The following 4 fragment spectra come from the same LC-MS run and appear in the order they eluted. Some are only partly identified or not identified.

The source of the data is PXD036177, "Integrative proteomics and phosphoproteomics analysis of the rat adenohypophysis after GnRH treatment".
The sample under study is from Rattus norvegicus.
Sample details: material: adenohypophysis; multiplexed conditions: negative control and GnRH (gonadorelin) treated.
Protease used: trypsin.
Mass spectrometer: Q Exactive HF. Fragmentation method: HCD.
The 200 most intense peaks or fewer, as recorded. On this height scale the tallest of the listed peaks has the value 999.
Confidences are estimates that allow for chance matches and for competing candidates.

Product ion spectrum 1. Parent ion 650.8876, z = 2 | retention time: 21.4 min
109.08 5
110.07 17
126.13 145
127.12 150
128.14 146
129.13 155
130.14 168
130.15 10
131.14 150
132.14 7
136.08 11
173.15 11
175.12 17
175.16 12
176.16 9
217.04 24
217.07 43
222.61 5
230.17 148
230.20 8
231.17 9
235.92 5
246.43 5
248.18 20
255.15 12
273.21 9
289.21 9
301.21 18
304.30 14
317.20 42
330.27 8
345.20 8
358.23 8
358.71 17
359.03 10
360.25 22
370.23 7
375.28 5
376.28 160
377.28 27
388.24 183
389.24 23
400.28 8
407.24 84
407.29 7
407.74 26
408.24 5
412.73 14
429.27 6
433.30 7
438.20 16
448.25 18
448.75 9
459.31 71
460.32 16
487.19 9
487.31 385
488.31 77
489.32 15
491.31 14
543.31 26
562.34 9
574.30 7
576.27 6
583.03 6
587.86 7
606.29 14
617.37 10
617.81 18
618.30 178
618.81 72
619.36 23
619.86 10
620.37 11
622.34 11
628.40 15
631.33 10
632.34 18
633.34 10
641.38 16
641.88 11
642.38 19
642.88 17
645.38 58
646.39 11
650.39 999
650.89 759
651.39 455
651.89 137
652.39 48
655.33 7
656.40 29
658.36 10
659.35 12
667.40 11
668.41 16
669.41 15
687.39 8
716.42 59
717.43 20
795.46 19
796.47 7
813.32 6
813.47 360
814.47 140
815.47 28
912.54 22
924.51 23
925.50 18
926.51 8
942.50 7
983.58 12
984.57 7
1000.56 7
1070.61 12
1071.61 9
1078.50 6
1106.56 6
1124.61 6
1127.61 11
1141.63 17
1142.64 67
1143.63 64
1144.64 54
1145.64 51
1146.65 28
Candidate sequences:
- [TMT6plex]-AQNIPGDK[TMT6plex] (more likely than not, 80%)
Ions assigned: 650.89 is precursor++ | 651.39 is precursor++ isotope | 130.14 is reporter | 376.28 is y1 | 129.13 is reporter | 127.12 is reporter | 131.14 is reporter | 230.17 is cleaved tag | 128.14 is reporter | 126.13 is reporter | 651.89 is precursor++ 2nd isotope | 645.38 is y4 | 652.39 is precursor++ 3rd isotope | 377.28 is y1 isotope | 543.31 is b3 | 301.21 is b1 | 491.31 is y2 | 641.88 is precursor-H2O++ | 231.17 is cleaved tag isotope | 273.21 is a1 | 132.14 is reporter isotope | 1000.56 is y7 | 429.27 is b2

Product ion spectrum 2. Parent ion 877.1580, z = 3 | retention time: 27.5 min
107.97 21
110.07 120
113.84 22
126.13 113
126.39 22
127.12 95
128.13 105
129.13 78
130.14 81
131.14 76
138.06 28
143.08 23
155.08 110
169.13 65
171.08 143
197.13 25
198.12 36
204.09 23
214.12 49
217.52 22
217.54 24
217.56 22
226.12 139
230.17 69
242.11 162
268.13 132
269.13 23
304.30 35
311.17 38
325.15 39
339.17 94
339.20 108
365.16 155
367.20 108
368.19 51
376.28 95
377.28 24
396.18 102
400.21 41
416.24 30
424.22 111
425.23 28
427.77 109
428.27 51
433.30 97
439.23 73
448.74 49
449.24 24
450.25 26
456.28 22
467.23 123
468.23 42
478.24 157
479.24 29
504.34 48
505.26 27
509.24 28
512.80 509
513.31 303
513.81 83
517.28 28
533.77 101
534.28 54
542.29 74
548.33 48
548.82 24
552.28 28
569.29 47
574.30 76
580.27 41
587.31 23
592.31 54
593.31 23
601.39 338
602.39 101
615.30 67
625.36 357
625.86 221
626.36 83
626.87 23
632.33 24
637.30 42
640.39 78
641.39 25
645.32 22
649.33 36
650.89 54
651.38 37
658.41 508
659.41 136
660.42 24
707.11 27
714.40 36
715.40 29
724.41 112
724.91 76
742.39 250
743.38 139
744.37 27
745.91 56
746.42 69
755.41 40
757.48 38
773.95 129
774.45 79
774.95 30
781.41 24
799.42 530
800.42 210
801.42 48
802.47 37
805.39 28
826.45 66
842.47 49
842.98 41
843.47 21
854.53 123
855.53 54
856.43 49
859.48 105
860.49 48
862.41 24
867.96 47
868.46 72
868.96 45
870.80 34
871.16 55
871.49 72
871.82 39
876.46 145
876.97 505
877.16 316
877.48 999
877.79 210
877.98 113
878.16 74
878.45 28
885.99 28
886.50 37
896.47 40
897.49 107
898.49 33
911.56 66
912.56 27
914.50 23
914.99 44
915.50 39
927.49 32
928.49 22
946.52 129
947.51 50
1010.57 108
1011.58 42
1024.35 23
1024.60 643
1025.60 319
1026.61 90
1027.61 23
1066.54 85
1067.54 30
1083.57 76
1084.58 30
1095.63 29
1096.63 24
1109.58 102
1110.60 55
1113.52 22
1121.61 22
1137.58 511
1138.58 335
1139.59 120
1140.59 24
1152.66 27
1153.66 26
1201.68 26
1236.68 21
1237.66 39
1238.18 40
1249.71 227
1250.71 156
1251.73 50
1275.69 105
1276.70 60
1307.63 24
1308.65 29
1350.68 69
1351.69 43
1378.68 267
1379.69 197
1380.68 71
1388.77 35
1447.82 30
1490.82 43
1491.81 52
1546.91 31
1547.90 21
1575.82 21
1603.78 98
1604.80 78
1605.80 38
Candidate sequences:
- [TMT6plex]-VK[TMT6plex]EEQEVFVHSGPNSQK[TMT6plex] (highly likely, 90%)
Formula: C108[13C]12H192N27[15N]3O35; Error: +1.6 ppm; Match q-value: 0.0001
Ions assigned: 877.16 is precursor+++ | 946.52 is y7 | 773.95 is b9++ | 110.07 is H immonium | 126.13 is reporter | 724.41 is b8++ | 859.48 is y6 | 128.13 is reporter | 533.77 is y8-NH3++ | 127.12 is reporter | 376.28 is y1 | 1066.54 is y8-NH3 | 130.14 is reporter | 774.45 is b9++ isotope | 129.13 is reporter | 724.91 is b8++ isotope | 131.14 is reporter | 1083.57 is y8 | 542.29 is y8++ | 871.49 is precursor-H2O+++ isotope | 230.17 is cleaved tag | 871.16 is precursor-H2O+++ | 534.28 is y8-NH3++ isotope | 650.89 is b7++ | 947.51 is y7 isotope | 842.47 is b10++ | 504.34 is y2 | 860.49 is y6 isotope | 871.82 is precursor-H2O+++ 2nd isotope | 802.47 is y5 | 651.38 is b7++ isotope | 886.50 is b11++ isotope | 1546.91 is b9 | 1084.58 is y8 isotope | 1447.82 is b8 | 774.95 is b9++ 2nd isotope | 1067.54 is y8-NH3 isotope | 885.99 is b11++ | 1201.68 is b6 | 377.28 is y1 isotope | 914.50 is b12++ | 1547.90 is b9 isotope

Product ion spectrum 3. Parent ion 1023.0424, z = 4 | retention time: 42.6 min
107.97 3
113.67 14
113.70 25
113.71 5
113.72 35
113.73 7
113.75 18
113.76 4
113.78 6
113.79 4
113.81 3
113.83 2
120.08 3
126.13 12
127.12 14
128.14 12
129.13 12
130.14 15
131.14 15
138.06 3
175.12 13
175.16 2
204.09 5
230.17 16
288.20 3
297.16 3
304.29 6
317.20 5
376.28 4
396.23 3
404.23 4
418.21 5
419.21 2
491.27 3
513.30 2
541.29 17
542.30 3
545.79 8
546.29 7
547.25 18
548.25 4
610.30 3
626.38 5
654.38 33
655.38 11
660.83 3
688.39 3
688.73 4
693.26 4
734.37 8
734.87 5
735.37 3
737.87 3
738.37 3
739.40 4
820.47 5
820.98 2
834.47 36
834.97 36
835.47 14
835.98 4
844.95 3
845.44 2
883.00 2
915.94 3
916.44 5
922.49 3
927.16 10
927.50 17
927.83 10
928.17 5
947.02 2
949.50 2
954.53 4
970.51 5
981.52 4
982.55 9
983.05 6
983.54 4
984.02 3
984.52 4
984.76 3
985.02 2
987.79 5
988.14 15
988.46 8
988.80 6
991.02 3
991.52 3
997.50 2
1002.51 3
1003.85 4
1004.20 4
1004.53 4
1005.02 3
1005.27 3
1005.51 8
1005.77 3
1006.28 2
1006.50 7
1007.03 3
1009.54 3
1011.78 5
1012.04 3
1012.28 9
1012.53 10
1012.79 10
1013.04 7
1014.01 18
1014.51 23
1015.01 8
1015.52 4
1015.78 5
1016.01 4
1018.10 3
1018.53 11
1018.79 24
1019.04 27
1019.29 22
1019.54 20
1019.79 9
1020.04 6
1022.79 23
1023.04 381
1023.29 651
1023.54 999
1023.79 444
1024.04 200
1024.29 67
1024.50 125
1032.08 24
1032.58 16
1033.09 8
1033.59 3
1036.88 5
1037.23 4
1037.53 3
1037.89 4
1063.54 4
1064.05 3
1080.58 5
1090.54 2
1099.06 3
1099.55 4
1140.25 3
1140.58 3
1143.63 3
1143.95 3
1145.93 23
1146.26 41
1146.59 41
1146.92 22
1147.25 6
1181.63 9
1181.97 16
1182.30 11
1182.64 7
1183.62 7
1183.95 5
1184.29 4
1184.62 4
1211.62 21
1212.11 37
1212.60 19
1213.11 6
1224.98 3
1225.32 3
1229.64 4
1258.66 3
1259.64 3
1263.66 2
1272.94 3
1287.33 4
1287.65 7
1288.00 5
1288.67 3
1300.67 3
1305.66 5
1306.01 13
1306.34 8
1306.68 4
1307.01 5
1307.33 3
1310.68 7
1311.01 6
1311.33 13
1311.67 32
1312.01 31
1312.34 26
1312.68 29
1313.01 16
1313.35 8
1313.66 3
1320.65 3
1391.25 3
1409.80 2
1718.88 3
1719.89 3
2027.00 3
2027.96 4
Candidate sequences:
- [TMT6plex]-SSHLPTEVTEK[TMT6plex]PQAVPVSFEFTEAK[TMT6plex]DENER (almost certain, 99%)
Formula: C172[13C]12H289N42[15N]3O59; Error: +2.3 ppm; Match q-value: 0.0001
Ions assigned: 1023.54 is precursor++++ 2nd isotope | 1023.29 is precursor++++ isotope | 1023.79 is precursor++++ 3rd isotope | 1023.04 is precursor++++ | 1146.59 is y26+++ 2nd isotope | 1146.26 is y26+++ isotope | 1212.11 is y19++ isotope | 834.97 is b11++ isotope | 834.47 is b11++ | 654.38 is b4 | 1019.04 is precursor-NH3++++ isotope | 1018.79 is precursor-NH3++++ | 1032.08 is b15++ | 1145.93 is y26+++ | 1014.51 is y15++ isotope | 1019.29 is precursor-NH3++++ 2nd isotope | 1146.92 is y26+++ 3rd isotope | 1211.62 is y19++ | 1019.54 is precursor-NH3++++ 3rd isotope | 547.25 is y4 | 1014.01 is y15++ | 541.29 is b3 | 927.50 is y20+++ isotope | 230.17 is cleaved tag | 1032.58 is b15++ isotope | 130.14 is reporter | 131.14 is reporter | 127.12 is reporter | 835.47 is b11++ 2nd isotope | 1306.01 is b29+++ isotope | 175.12 is y1 | 128.14 is reporter | 129.13 is reporter | 126.13 is reporter | 1018.53 is precursor-H2O++++ | 655.38 is b4 isotope | 927.16 is y20+++ | 927.83 is y20+++ 2nd isotope | 982.55 is b14++ | 1181.63 is b9 | 545.79 is y7++ | 1015.01 is y15++ 2nd isotope | 734.37 is y10++ | 1306.34 is b29+++ 2nd isotope | 1033.09 is b15++ 2nd isotope | 1310.68 is b10 | 1182.64 is b9 isotope | 1183.62 is y27+++ | 546.29 is y7++ isotope | 983.05 is b14++ isotope | 1036.88 is y23+++ | 928.17 is y20+++ 3rd isotope | 317.20 is b1 | 1305.66 is b29+++ | 1080.58 is b8 | 1183.95 is y27+++ isotope | 626.38 is a4 | 734.87 is y10++ isotope | 916.44 is y13++ isotope | 418.21 is y3 | 1015.52 is y15++ 3rd isotope | 548.25 is y4 isotope | 1063.54 is y16++ | 404.23 is b2 | 1184.62 is y27+++ 3rd isotope | 1184.29 is y27+++ 2nd isotope | 835.98 is b11++ 3rd isotope | 1003.85 is y22+++ | 1306.68 is b29+++ 3rd isotope | 981.52 is b7 | 915.94 is y13++ | 491.27 is b7++ | 2027.00 is y15 | 660.83 is y9++ | 1002.51 is y6-NH3 | 396.23 is int PQAV | 120.08 is F immonium | 1320.65 is y9 | 1033.59 is b15++ 3rd isotope | 688.39 is b15+++ | 610.30 is y8++ | 297.16 is int PQA | 542.30 is b3 isotope | 1099.06 is y17++ | 735.37 is y10++ 2nd isotope | 1064.05 is y16++ isotope | 947.02 is b13++ | 513.30 is a3 | 883.00 is b12++ | 419.21 is y3 isotope | 1090.54 is y17-NH3++

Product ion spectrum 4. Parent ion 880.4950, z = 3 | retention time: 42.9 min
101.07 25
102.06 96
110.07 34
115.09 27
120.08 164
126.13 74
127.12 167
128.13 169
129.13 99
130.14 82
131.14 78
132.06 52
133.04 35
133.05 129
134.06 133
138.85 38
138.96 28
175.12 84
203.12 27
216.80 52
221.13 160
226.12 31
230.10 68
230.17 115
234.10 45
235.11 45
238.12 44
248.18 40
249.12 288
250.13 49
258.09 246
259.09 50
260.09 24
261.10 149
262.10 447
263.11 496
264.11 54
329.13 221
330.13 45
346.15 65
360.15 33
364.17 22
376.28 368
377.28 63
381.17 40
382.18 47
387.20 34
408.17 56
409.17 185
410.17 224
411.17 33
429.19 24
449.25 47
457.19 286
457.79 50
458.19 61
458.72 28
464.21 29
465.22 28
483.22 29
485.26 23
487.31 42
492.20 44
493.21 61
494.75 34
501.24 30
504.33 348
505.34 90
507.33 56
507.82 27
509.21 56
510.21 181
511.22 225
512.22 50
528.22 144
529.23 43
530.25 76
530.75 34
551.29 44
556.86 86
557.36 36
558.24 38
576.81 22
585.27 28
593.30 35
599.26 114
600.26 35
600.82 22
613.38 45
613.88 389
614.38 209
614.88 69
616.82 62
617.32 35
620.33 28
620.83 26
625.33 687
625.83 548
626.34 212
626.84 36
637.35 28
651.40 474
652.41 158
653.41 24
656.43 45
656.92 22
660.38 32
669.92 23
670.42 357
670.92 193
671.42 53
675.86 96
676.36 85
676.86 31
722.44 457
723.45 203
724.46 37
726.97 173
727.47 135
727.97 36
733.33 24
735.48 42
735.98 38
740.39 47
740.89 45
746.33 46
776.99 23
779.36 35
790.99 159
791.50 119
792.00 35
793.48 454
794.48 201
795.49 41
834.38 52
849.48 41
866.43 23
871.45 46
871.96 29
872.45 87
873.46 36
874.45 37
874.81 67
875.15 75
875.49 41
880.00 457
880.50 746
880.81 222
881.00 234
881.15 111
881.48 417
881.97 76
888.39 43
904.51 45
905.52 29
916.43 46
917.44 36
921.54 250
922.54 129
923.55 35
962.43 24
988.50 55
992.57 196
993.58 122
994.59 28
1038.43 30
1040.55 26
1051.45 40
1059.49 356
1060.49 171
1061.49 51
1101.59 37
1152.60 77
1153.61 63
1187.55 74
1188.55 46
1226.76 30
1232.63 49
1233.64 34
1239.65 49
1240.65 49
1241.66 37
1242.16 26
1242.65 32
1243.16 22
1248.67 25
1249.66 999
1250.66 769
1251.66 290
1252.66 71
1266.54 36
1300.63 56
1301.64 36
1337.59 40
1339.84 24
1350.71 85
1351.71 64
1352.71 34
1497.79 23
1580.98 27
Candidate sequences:
- [TMT6plex]-TK[TMT6plex]PEVVNILQPQTTMNPDR (almost certain, 99%)
Formula: C109[13C]8H197N29[15N]2O35S; Error: +4.3 ppm; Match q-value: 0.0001
Ions assigned: 613.88 is b7++ | 670.42 is b8++ | 1059.49 is y9 | 614.38 is b7++ isotope | 670.92 is b8++ isotope | 726.97 is b9++ | 1060.49 is y9 isotope | 128.13 is reporter | 127.12 is reporter | 790.99 is b10++ | 727.47 is b9++ isotope | 791.50 is b10++ isotope | 230.17 is cleaved tag | 129.13 is reporter | 102.06 is E immonium | 556.86 is b6++ | 175.12 is y1 | 130.14 is reporter | 131.14 is reporter | 530.25 is y9++ | 875.15 is precursor-NH3+++ isotope | 1187.55 is y10 | 126.13 is reporter | 614.88 is b7++ 2nd isotope | 874.81 is precursor-NH3+++ | 1300.63 is y11 | 507.33 is b5++ | 671.42 is b8++ 2nd isotope | 834.38 is y7 | 1061.49 is y9 2nd isotope | 457.79 is b4++ | 1188.55 is y10 isotope | 875.49 is precursor-NH3+++ 2nd isotope | 1301.64 is y11 isotope | 727.97 is b9++ 2nd isotope | 557.36 is b6++ isotope | 792.00 is b10++ 2nd isotope | 530.75 is y9++ isotope | 387.20 is y3 | 1226.76 is b7 | 501.24 is y4 | 585.27 is y10-H2O++ | 507.82 is b5++ isotope | 1580.98 is b10 | 101.07 is Q immonium | 962.43 is y8 | 733.33 is y6 | 1339.84 is b8